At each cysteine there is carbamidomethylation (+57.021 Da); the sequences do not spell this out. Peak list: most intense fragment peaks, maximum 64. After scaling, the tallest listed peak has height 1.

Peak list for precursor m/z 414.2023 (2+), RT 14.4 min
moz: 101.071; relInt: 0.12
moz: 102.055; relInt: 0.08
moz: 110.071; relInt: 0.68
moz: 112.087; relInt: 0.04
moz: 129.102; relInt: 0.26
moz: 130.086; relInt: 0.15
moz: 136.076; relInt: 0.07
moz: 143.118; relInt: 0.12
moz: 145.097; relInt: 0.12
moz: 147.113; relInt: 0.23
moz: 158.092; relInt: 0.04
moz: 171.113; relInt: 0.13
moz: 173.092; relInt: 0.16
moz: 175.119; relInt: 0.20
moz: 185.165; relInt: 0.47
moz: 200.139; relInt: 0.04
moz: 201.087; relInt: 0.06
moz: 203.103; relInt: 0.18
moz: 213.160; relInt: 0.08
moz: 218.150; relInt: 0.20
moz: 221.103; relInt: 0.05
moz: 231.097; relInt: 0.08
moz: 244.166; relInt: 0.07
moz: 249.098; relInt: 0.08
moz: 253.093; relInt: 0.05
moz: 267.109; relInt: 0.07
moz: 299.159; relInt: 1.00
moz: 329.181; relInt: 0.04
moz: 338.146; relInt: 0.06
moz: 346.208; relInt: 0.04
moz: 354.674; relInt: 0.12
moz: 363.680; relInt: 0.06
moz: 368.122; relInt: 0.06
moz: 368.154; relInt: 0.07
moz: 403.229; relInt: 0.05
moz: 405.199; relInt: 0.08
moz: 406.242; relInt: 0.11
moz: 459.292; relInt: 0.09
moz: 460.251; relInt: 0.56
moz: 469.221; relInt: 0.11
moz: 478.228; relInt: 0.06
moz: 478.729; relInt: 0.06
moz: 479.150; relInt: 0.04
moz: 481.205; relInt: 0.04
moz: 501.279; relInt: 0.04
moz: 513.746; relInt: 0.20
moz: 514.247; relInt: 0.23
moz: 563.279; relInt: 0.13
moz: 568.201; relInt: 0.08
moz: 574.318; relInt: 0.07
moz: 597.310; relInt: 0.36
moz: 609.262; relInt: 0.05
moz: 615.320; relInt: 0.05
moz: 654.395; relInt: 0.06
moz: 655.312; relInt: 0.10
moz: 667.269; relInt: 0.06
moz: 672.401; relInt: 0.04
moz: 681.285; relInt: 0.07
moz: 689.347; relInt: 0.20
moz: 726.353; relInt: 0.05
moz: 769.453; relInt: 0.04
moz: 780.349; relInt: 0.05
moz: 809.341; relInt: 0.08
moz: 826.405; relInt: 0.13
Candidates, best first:
1. TEHGVER (almost certain, 98%)
Mods: none | Calculated mass: 826.3933 Da | Precursor mass error: -4.0 ppm | Matched intensity: 44% | Bond coverage: 5 of 6 | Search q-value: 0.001 | Protein's organism: Streptomyces albidoflavus | Neutral mass: 826.390 Da | Termini: one end was not made by the enzyme | Order not fixed by the main ion series: V5-E6
Assigned peaks:
y5^2: 299.159
Imm-H: 110.071
y4: 460.251
y5: 597.310
y1: 175.119
a2: 203.103
y6-H2O^2: 354.674
precursor-H2O^2: 405.199
Imm-E: 102.055
b2: 231.097
int EH-H2O: 249.098
int EH: 267.109
b3: 368.154
y6^2: 363.680
y3: 403.229
y6: 726.353
Imm-R-NH3: 112.087
y1-NH3: 158.092

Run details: Proteins were cut into peptides with trypsin. Acquisition: HCD on Orbitrap Exploris 480.